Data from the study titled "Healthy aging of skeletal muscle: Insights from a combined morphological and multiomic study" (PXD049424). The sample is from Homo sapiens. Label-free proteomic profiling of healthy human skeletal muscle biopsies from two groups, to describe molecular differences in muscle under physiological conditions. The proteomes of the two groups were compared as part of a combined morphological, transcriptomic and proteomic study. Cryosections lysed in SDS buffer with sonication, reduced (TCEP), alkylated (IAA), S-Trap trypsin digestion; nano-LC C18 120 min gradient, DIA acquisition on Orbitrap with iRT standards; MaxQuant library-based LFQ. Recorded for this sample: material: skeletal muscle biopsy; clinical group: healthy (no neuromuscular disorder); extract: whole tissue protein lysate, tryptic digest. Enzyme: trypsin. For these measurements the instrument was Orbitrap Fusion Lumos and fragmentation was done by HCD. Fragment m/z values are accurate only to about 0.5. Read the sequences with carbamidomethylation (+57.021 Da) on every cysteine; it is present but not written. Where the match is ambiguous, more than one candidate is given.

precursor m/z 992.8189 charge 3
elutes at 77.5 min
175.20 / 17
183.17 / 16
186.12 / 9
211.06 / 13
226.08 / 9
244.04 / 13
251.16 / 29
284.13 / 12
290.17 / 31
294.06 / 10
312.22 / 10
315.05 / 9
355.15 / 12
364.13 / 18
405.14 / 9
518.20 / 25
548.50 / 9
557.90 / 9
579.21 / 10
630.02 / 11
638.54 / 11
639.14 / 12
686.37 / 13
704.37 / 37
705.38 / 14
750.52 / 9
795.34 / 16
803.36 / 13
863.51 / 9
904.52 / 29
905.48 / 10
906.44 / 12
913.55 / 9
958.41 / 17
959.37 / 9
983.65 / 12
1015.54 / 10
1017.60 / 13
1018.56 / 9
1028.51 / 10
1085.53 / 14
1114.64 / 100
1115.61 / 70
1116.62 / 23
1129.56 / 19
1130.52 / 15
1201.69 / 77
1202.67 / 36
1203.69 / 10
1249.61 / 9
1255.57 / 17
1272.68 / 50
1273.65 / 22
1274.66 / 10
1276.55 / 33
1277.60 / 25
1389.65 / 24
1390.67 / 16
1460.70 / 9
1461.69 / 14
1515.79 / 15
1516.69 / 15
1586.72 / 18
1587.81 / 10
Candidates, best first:
* LHLQSTDYGN[Deamidated]FLANEASPLTVSVIDDR (prob. 60%)
* LHLQSTDYGNFLAN[Deamidated]EASPLTVSVIDDR (prob. 15%)
* LHLQSTDYGNFLANEASPLTVSVIDDR picked at isotope +1 (prob. 5%)
* another sequence or form (prob. 20%)
Protein match: V-type proton ATPase subunit d 1 (ATP6V0D1, P61421) | Location: 47-73 | Precursor neutral mass: 2975.435 Da
Fragment assignments (best match):
175.20 y1+
251.16 b2+
290.17 y2+
364.13 b3+
405.14 y3+
518.20 y4+
557.90 y10++
579.21 b5+
686.37 y6-H2O+
704.37 y6+
705.38 y6+ iso1
795.34 b7+
803.36 y7+
904.52 y8+
905.48 y8+ iso1
958.41 b8+
959.37 b8+ iso1
1015.54 b9+
1017.60 y9+
1018.56 y9+ iso1
1114.64 y10+
1115.61 y10+ iso1
1201.69 y11+
1202.67 y11+ iso1
1249.61 a11+
1272.68 y12+
1273.65 y12+ iso1
1461.69 b13+
1515.79 y14+
1516.69 y14+ iso1
1586.72 y15+
1587.81 y15+ iso1